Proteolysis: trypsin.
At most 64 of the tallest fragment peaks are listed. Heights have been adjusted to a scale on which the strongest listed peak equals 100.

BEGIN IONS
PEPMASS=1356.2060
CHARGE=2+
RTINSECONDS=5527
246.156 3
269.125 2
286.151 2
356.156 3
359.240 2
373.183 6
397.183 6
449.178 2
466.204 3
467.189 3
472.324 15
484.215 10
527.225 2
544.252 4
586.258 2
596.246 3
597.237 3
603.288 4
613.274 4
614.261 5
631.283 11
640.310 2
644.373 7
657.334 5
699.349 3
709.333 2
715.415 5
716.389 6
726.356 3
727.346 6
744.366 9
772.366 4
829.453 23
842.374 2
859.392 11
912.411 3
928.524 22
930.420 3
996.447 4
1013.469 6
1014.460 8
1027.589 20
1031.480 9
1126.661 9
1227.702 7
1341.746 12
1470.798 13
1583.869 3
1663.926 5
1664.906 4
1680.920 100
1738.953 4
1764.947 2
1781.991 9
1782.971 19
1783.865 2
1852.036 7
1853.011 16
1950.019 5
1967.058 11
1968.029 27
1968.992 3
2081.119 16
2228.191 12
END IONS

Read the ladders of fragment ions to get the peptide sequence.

Taking the precursor at m/z 1356.2060 with its charge of 2+, we get a neutral mass of 2710.397 Da.

y ladder as read from the C-terminus, with water plus a proton (19.018) as the base:
y2 246.156: +227.138 = a gap consistent with A + R, or L/I + N, or Q + V
y3 359.240: +113.084 = L/I
y4 472.324: +113.084 = L/I
y6 644.373: +172.049 = a gap consistent with D + G
y7 715.415: +71.042 = A
y8 829.453: +114.038 = N
y9 928.524: +99.071 = V
y10 1027.589: +99.065 = V
y11 1126.661: +99.072 = V
y12 1227.702: +101.041 = T
y13 1341.746: +114.044 = N
y14 1470.798: +129.052 = E
y15 1583.869: +113.071 = L/I
y16 1680.920: +97.051 = P
y18 1853.011: +172.091 = a gap consistent with A + T
y19 1968.029: +115.018 = D
y20 2081.119: +113.090 = L/I
y21 2228.191: +147.072 = F
From the end of the y ladder to the whole peptide (MH+): 483.21 = a gap, left open

We read the b series from the N-terminus, starting from a proton (1.007):
b(n) 356.156: +355.149 = a gap, left open
b(n) 484.215: +128.059 = Q
b(n) 631.283: +147.068 = F
b(n) 744.366: +113.083 = L/I
b(n) 859.392: +115.026 = D
b(n) 930.420: +71.028 = A
b(n) 1031.480: +101.060 = T

Putting the steps together: {355.149}QFLDATPLENTVVVNA{172.049}LL{227.138}. This is not a full sequence. Each L may be isoleucine.

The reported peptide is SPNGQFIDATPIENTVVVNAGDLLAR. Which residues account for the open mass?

355.149 Da is SPNG, whose residues add up to 355.149.
172.049 Da is GD, whose residues add up to 172.048.
227.138 Da is AR, whose residues add up to 227.138.
Peptide mass: 2710.393 Da (calculated).

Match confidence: very high
What each peak is:
246.156 → y2
269.125 → int PNG
356.156 → b4
359.240 → y3
397.183 → int PNGQ
466.204 → b5-H2O
467.189 → b5-NH3
472.324 → y4
484.215 → b5
544.252 → int PNGQF
603.288 → a6
613.274 → b6-H2O
614.261 → b6-NH3
631.283 → b6
644.373 → y6
657.334 → int PNGQFI
715.415 → y7
726.356 → b7-H2O
727.346 → b7-NH3
744.366 → b7
829.453 → y8
842.374 → b8-NH3
859.392 → b8
912.411 → b9-H2O
928.524 → y9
930.420 → b9
1013.469 → b10-H2O
1014.460 → b10-NH3
1027.589 → y10
1031.480 → b10
1126.661 → y11
1227.702 → y12
1341.746 → y13
1470.798 → y14
1583.869 → y15
1680.920 → y16
1764.947 → y17-NH3
1781.991 → y17
1783.865 → b17
1853.011 → y18
1950.019 → y19-H2O
1968.029 → y19
2081.119 → y20
2228.191 → y21